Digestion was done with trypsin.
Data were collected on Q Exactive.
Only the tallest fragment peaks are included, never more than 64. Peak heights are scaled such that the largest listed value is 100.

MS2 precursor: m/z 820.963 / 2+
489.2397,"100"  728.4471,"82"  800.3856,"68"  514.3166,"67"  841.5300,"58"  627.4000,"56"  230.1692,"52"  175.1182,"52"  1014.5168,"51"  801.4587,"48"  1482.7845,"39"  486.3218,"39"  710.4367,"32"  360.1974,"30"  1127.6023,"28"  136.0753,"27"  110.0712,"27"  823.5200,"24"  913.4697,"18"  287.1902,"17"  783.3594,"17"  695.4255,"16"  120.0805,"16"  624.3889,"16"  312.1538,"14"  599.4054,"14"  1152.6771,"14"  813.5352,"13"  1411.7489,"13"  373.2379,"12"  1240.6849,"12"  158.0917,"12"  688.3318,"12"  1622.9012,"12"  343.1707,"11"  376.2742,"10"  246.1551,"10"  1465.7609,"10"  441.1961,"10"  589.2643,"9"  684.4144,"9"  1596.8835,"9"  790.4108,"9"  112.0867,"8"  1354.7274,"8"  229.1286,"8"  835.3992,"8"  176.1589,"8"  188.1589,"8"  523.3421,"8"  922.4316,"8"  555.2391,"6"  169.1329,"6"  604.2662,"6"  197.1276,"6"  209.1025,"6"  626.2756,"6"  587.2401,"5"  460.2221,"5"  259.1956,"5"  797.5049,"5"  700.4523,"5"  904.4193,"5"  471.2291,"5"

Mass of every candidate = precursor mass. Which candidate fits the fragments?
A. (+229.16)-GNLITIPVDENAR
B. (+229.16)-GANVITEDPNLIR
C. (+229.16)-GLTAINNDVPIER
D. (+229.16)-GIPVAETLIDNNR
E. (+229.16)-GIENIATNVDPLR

A
Per candidate, the matched b and y ions number 17 for A, 4 for B, 3 for C, 3 for D and 3 for E.

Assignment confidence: 99%
Annotated peaks:
112.0867,immonium R-NH3
158.0917,y1-NH3
169.1329,int. PV-CO
175.1182,y1
197.1276,int. PV
229.1286,y2-NH3
230.1692,whole tag
246.1551,y2
259.1956,a1
287.1902,b1
312.1538,int. PVD
343.1707,y3-NH3
360.1974,y3
373.2379,a2
441.1961,int. PVDE
471.2291,y4-H2O
486.3218,a3
489.2397,y4
514.3166,b3
555.2391,int. PVDEN
587.2401,y5-NH3
599.4054,a4
604.2662,y5
626.2756,int. PVDENA
627.4000,b4
700.4523,a5
710.4367,b5-H2O
728.4471,b5
783.3594,y7-NH3
800.3856,y7
813.5352,a6
823.5200,b6-H2O
841.5300,b6
913.4697,y8
1014.5168,y9
1127.6023,y10
1152.6771,b9
1240.6849,y11
1354.7274,y12